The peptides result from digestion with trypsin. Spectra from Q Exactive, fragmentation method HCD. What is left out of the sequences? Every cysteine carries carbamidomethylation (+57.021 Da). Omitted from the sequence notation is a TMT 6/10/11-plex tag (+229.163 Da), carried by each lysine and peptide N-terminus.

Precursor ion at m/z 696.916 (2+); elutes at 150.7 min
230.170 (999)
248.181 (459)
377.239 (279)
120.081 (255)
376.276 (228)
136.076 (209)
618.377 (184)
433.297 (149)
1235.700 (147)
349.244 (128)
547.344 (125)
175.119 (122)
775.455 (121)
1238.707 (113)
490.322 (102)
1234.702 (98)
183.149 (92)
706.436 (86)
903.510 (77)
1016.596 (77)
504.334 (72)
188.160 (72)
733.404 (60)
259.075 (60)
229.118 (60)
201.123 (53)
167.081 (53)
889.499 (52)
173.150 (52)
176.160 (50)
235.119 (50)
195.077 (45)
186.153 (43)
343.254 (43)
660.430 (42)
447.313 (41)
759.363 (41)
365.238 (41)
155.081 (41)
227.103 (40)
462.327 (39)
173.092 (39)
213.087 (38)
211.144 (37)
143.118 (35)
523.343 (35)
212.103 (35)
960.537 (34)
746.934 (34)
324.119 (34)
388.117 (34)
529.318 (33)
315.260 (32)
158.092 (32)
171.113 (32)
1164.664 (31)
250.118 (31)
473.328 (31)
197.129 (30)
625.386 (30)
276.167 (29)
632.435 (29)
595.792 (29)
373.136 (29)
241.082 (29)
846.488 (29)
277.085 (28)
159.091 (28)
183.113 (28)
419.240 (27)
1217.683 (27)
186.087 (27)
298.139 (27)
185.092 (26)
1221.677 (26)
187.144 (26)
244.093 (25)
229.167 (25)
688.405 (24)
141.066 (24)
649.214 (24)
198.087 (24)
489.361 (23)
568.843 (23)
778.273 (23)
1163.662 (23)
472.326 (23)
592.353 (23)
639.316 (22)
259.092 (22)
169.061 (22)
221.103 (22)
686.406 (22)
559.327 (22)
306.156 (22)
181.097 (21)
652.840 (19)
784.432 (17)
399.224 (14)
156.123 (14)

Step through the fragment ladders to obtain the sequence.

The precursor ion (m/z 696.916, charge 2+) has a neutral mass of 1391.817 Da.

The y ions, taken from the C-terminus, build up from water plus a proton (19.018):
y1 376.276: +357.258 = K(+229.16)
y2 433.297: +57.021 = G
y3 504.334: +71.037 = A
y4 618.377: +114.043 = N
y5 733.404: +115.027 = D
y6 846.488: +113.084 = L/I
y7 903.510: +57.022 = G
y8 1016.596: +113.086 = L/I
The whole peptide (MH+) lies 376.23 above the last y ion, matching F with the terminal +229.16

b ions read from the N-terminal end; the starting point is a proton (1.007):
b1 377.239: +376.232 = F with the terminal +229.16
b2 490.322: +113.083 = L/I
b3 547.344: +57.022 = G
b4 660.430: +113.086 = L/I
b5 775.455: +115.025 = D
b6 889.499: +114.044 = N
b7 960.537: +71.038 = A
Spacing between the final b ion and MH+ minus water: 414.28 = a gap (could be G + K(+229.16), in either order)

The peptide FLGLDNAGK is the match, with a theoretical mass of 1391.818 Da. Note that the steps do not separate L from I.

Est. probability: 99%
What each peak is: 120.08 = imm. F, 230.17 = intact tag, 349.24 = a_1, 376.28 = y_1, 377.24 = b_1, 399.22 = LGLD internal, 433.30 = y_2, 462.33 = a_2, 490.32 = b_2, 504.33 = y_3, 547.34 = b_3, 618.38 = y_4, 632.44 = a_4, 660.43 = b_4, 688.41 = prec-NH3++, 733.40 = y_5, 775.46 = b_5, 846.49 = y_6, 889.50 = b_6, 903.51 = y_7, 960.54 = b_7, 1016.60 = y_8